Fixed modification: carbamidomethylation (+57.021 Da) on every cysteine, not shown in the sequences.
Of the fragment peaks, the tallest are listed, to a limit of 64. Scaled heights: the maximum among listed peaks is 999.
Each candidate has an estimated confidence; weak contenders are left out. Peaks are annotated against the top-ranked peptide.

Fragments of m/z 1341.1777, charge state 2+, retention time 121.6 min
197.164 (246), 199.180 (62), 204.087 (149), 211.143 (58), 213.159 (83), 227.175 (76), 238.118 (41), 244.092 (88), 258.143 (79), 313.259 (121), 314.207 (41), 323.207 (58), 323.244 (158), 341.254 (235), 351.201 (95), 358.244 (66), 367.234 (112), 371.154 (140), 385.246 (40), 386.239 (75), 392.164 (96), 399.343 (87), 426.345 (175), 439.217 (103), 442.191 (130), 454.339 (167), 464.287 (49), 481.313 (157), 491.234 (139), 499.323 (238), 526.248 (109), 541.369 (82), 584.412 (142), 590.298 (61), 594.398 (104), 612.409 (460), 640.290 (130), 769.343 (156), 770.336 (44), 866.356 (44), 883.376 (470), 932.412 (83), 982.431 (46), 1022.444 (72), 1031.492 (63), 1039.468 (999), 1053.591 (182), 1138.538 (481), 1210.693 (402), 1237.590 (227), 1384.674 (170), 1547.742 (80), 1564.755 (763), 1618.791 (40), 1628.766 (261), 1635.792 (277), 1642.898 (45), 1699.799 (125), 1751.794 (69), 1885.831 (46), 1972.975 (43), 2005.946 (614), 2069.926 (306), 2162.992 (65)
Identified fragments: [(439.217, "y3"), (526.248, "y4"), (640.290, "y5"), (769.343, "y6"), (883.376, "y7"), (982.431, "y8"), (1039.468, "y9"), (1138.538, "y10"), (1237.590, "y11"), (1384.674, "y12"), (1628.766, "y14"), (1699.799, "y15"), (1885.831, "y17"), (2069.926, "y19"), (341.254, "b3"), (454.339, "b4"), (541.369, "b5"), (612.409, "b6"), (1053.591, "b11"), (1642.898, "b16"), (258.143, "y2-H2O"), (866.356, "y7-NH3"), (1022.444, "y9-NH3"), (1564.755, "y14-CH4SO"), (1635.792, "y15-CH4SO"), (2005.946, "y19-CH4SO"), (211.143, "b2-NH3"), (323.244, "b3-H2O"), (594.398, "b6-H2O"), (313.259, "a3"), (426.345, "a4"), (584.412, "a6"), (199.180, "internal II-CO"), (213.159, "internal VI"), (227.175, "internal II"), (244.092, "internal NE"), (314.207, "internal IIS"), (371.154, "internal PSAD"), (385.246, "internal IISA"), (392.164, "internal PM[+15.9949]F"), (442.191, "internal PSADA"), (491.234, "internal PM[+15.9949]FV"), (590.298, "internal PM[+15.9949]FVV")]
Putative IDs:
1. KVIISAPSADAPM[+15.9949]FVVGVNENSYEK [99%]
PTMs: oxidation on M13; Theoretical neutral mass: 2680.3418 Da; Cleavages seen: 17 of 24; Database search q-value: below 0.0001; Measured neutral mass: 2680.341 Da; Residues whose order the peaks leave open: K1-I3, P7-S8, A9-D10, P12-M13, Y23-K25

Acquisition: Species sampled: Schistosoma mansoni. Experimental condition: material: male head; time: adult, 45 days after mouse infection; sex: male. Peptides were produced with trypsin as the protease.